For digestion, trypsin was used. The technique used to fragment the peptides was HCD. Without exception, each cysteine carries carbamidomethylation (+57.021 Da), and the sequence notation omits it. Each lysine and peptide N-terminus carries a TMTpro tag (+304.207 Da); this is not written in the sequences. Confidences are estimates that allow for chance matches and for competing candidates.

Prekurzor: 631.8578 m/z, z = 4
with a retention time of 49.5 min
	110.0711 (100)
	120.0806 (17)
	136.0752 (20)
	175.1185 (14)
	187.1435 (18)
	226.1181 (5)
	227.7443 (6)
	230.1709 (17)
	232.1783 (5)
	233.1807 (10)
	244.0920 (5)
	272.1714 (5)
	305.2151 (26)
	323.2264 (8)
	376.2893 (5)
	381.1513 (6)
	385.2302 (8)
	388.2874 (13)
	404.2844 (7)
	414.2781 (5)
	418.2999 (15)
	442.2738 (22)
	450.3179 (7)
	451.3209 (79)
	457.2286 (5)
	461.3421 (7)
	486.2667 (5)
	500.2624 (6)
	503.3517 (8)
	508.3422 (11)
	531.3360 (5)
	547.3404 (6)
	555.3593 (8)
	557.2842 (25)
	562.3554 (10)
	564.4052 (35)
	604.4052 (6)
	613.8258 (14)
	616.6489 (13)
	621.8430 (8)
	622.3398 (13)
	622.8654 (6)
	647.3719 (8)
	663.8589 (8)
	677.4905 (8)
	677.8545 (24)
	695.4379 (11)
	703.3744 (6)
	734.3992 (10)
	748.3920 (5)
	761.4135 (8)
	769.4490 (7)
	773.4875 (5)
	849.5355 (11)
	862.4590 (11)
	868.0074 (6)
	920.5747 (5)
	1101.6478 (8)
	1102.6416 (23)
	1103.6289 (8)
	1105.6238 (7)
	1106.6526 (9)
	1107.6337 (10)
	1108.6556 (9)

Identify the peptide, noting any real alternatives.
VNENTHNLQIHAGDILK
ID confidence: 99%

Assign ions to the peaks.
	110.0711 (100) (imm H)
	120.0806 (17) (unknown)
	136.0752 (20) (unknown)
	175.1185 (14) (unknown)
	187.1435 (18) (unknown)
	226.1181 (5) (unknown)
	227.7443 (6) (unknown)
	230.1709 (17) (unknown)
	232.1783 (5) (unknown)
	233.1807 (10) (unknown)
	244.0920 (5) (int. NE)
	272.1714 (5) (unknown)
	305.2151 (26) (intact tag)
	323.2264 (8) (unknown)
	376.2893 (5) (a1)
	381.1513 (6) (int. HAGD)
	385.2302 (8) (unknown)
	388.2874 (13) (unknown)
	404.2844 (7) (b1)
	414.2781 (5) (unknown)
	418.2999 (15) (unknown)
	442.2738 (22) (unknown)
	450.3179 (7) (unknown)
	451.3209 (79) (y1)
	457.2286 (5) (unknown)
	461.3421 (7) (unknown)
	486.2667 (5) (unknown)
	500.2624 (6) (b6^2)
	503.3517 (8) (unknown)
	508.3422 (11) (unknown)
	531.3360 (5) (unknown)
	547.3404 (6) (unknown)
	555.3593 (8) (unknown)
	557.2842 (25) (b7^2)
	562.3554 (10) (unknown)
	564.4052 (35) (y2)
	604.4052 (6) (unknown)
	613.8258 (14) (b8^2)
	616.6489 (13) (b14^3)
	621.8430 (8) (unknown)
	622.3398 (13) (unknown)
	622.8654 (6) (unknown)
	647.3719 (8) (b3)
	663.8589 (8) (unknown)
	677.4905 (8) (y3)
	677.8545 (24) (b9^2)
	695.4379 (11) (unknown)
	703.3744 (6) (unknown)
	734.3992 (10) (b10^2)
	748.3920 (5) (unknown)
	761.4135 (8) (b4)
	769.4490 (7) (unknown)
	773.4875 (5) (unknown)
	849.5355 (11) (y5)
	862.4590 (11) (b5)
	868.0074 (6) (unknown)
	920.5747 (5) (y6)
	1101.6478 (8) (unknown)
	1102.6416 (23) (unknown)
	1103.6289 (8) (unknown)
	1105.6238 (7) (unknown)
	1106.6526 (9) (unknown)
	1107.6337 (10) (unknown)
	1108.6556 (9) (unknown)

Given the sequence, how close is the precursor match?
The computed m/z is 631.8586; the error is therefore -1.3 ppm.